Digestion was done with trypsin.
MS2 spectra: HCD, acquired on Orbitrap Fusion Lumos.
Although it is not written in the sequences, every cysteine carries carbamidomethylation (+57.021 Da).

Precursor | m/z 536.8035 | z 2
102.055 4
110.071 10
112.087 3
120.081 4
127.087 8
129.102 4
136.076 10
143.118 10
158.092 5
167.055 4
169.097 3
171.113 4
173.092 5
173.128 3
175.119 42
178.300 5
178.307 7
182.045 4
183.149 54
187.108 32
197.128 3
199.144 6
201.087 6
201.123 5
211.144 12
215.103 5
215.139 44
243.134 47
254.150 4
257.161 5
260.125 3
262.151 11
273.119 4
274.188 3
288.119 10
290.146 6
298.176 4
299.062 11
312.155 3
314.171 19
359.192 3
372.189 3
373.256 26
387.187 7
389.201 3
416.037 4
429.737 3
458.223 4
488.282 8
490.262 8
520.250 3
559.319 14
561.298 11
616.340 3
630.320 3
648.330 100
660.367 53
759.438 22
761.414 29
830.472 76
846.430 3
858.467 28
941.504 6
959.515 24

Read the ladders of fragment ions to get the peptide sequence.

From precursor m/z 536.8035 and charge 2+, the neutral mass comes to 1071.592 Da.

Beginning at water plus a proton (19.018), read the y ions from the C-terminus:
y1 175.119: +156.101 = R
y2 274.188: +99.069 = V
y3 373.256: +99.068 = V
y4 488.282: +115.026 = D
y5 559.319: +71.037 = A
y6 660.367: +101.048 = T
y7 759.438: +99.071 = V
y8 830.472: +71.034 = A
y9 959.515: +129.043 = E
What remains between the final y ion and the whole peptide (MH+)? 113.08 = L/I

With a proton (1.007) as the starting point, the b ladder from the N-terminus reads:
b2 243.134: +242.127 = perhaps E + L/I, or K + N (order unknown)
b3 314.171: +71.037 = A

The match is the peptide IEAVTADVVR. Its calculated mass is 1071.592 Da. The masses do not tell L from I, so that choice is not read from the ladders.

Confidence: 0.99
Identified fragments: immonium E (102.055); immonium R-NH3 (112.087); int AV-CO (143.118); y1-NH3 (158.092); int AV (171.113); int TA (173.092); int VT-CO (173.128); y1 (175.119); int DV-CO (187.108); int VV (199.144); int EA (201.087); int VT (201.123); int DV (215.103); a2 (215.139); b2 (243.134); y2-NH3 (257.161); y2 (274.188); int TAD (288.119); b3 (314.171); y3 (373.256); int VTAD (387.187); y4 (488.282); y5 (559.319); y6 (660.367); y7 (759.438); y8 (830.472); y9-H2O (941.504); y9 (959.515)